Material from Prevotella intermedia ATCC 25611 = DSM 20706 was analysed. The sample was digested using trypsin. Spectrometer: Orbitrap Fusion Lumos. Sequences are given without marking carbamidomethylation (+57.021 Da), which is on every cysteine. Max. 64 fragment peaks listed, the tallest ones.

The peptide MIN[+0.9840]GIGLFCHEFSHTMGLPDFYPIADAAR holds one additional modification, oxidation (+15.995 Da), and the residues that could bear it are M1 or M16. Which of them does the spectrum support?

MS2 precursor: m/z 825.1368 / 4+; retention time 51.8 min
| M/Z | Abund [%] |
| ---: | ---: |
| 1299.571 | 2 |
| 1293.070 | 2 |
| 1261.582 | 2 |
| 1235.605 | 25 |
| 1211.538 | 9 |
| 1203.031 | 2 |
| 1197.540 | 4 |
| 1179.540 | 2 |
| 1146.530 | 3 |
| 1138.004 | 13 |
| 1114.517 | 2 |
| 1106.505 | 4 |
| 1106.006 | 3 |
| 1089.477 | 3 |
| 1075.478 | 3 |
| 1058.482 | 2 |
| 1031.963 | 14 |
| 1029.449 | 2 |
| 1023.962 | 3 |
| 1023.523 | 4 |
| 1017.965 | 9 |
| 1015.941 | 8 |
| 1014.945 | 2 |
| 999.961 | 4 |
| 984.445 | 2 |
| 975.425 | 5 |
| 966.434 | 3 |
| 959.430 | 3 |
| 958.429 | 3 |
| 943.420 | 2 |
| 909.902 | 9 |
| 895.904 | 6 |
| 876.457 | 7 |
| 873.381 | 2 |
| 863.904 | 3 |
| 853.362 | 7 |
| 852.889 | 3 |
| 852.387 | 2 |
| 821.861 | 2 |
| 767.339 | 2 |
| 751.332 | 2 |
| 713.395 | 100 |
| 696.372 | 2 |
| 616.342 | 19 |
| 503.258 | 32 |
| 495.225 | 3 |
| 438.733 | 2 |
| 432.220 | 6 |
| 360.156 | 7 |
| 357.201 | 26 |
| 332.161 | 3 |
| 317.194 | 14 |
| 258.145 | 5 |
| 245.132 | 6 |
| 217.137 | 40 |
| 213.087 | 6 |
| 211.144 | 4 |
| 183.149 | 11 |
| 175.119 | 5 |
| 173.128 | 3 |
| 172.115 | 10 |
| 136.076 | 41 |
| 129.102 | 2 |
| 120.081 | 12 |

M16 carries the modification: MIN[+0.9840]GIGLFCHEFSHTM[+15.9949]GLPDFYPIADAAR. ion(s): b(2) at 245.132, b(3) at 360.156 and y(22)++ at 1299.571 | fits: M16 | does not fit: M1.

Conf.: 0.90
Annotated peaks:
120.08 → imm. F
136.08 → imm. Y
175.12 → y(1)
183.15 → internal-LP-CO
211.14 → internal-LP
213.09 → internal-PD
217.14 → a(2)
245.13 → b(2)
317.19 → y(3)
332.16 → a(3)
357.20 → y(7)++
360.16 → b(3)
432.22 → y(4)
438.73 → y(8)++
503.26 → y(5)
616.34 → y(6)
696.37 → y(7)-NH3
713.40 → y(7)
876.46 → y(8)
975.43 → b(17)++
1023.52 → y(9)
1031.96 → b(18)++
1138.00 → b(20)++
1203.03 → b(21)-NH3++
1211.54 → b(21)++
1235.61 → y(11)
1293.07 → b(22)++
1299.57 → y(22)++